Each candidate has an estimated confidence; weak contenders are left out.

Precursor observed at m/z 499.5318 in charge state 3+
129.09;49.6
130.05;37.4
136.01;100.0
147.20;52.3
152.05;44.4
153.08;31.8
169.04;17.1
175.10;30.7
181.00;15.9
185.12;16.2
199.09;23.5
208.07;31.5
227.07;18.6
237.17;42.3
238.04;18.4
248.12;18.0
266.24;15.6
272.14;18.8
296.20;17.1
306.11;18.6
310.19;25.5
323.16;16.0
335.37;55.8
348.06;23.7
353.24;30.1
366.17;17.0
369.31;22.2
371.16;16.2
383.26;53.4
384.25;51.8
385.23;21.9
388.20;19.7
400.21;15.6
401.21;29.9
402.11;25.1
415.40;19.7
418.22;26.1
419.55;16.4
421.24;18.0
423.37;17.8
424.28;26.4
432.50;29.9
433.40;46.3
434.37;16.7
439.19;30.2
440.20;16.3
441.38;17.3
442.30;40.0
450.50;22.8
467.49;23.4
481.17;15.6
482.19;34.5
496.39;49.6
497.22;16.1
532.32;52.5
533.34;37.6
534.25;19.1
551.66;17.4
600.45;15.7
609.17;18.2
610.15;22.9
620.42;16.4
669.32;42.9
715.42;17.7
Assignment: T[+79.9663]PEGS[+79.9663]PVHGSGPSK - very high
PTMs: phosphorylation on T1 and phosphorylation on S5 | Molecular formula: C56H91N17O27P2 | Cleavages seen: 6 of 13 | Protein: Adenomatous polyposis coli protein 2 (Apc2, Q9Z1K7) | Organism: Mus musculus | Observed mass: 1495.574 Da | Order taken from the database: T1-P2, E3-S5, P6-V7, G9-S10, G11-S13
Labelled peaks: {"y7++": 335.37, "y6": 532.32, "y1": 147.20, "y1-H2O": 129.09, "y9++": 433.40, "y7": 669.32, "b3-H3PO4": 310.19, "y12++": 610.15, "y4": 388.20}

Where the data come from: Taxon: Mus musculus. The experiment used Orbitrap Fusion Lumos as its mass spectrometer. Low-resolution MS/MS; allow 0.5 m/z on fragment masses.